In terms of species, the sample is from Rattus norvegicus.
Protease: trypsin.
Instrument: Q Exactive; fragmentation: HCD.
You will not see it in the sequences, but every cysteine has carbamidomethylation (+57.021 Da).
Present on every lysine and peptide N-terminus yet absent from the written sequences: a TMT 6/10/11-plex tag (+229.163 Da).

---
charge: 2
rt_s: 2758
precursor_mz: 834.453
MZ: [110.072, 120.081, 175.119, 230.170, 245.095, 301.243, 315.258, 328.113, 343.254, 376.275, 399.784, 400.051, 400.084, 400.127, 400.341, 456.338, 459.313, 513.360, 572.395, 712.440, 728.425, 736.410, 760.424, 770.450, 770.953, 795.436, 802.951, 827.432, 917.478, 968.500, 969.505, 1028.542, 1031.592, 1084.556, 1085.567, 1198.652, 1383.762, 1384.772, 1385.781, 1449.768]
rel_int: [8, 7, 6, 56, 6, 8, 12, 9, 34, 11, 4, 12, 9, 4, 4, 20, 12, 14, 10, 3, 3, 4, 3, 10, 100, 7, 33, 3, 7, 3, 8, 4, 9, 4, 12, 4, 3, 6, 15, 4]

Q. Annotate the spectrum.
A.
- 230.170: tag ion
- 315.258: a1
- 343.254: b1
- 376.275: y1
- 456.338: b2
- 459.313: y2-CH4SO
- 513.360: b3
- 572.395: y3-CH4SO
- 770.450: b5
- 917.478: b6
- 968.500: b7-CH4SO

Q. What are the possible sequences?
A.
* LLGPCM(ox)DIM(ox)K 0.99

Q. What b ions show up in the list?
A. b1, b2, b3, b5 and b6.